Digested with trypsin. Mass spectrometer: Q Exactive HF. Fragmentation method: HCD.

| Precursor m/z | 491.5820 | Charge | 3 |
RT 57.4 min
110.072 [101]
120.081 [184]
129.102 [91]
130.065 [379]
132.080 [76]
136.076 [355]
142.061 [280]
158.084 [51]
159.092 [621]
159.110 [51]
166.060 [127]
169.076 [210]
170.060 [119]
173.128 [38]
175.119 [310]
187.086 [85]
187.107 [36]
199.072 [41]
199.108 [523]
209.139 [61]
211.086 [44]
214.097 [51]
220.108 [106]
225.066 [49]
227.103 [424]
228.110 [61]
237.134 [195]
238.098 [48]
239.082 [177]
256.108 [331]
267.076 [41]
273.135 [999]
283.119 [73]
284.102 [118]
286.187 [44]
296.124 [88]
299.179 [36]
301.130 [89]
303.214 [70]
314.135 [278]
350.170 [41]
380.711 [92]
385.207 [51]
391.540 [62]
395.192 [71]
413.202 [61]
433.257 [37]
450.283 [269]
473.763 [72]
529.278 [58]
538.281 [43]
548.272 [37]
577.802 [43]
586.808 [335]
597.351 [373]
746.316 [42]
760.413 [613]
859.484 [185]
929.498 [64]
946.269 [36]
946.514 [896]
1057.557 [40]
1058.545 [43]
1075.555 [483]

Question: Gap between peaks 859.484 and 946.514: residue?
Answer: A residue mass of 87.032, that of serine (S), matches the observed gap of 87.030.

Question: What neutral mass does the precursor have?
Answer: Take the m/z, subtract 1.00728, multiply what remains by 3, and you get 1471.724 Da.

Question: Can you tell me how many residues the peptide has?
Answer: 11 residues in total.

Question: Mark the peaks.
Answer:
* 175.119 = y_1 +R
* 303.214 = y_2 +K
* 450.283 = y_3 +F
* 597.351 = y_4 +F
* 299.179 = y_4++
* 760.413 = y_5 +Y
* 380.711 = y_5++
* 859.484 = y_6 +V
* 946.514 = y_7 +S
* 473.763 = y_7++
* 1075.555 = y_8 +E
* 538.281 = y_8++
* 586.808 = y_9++ +P
* 391.540 = y_9+++
* 301.130 = b_2 +NW
* 286.187 = y_2-NH3
* 433.257 = y_3-NH3
* 529.278 = y_8-H2O++
* 577.802 = y_9-H2O++
* 283.119 = b_2-H2O
* 284.102 = b_2-NH3
* 273.135 = a_2
* 187.107 = internal SV
* 199.108 = internal PE-CO
* 227.103 = internal PE
* 296.124 = internal PES-H2O
* 314.135 = internal PES
* 350.170 = internal SVY
* 413.202 = internal PESV
* 120.081 = immonium F
* 136.076 = immonium Y
* 159.092 = immonium W

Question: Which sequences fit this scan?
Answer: NWPESVYFFKR
Probability: 0.99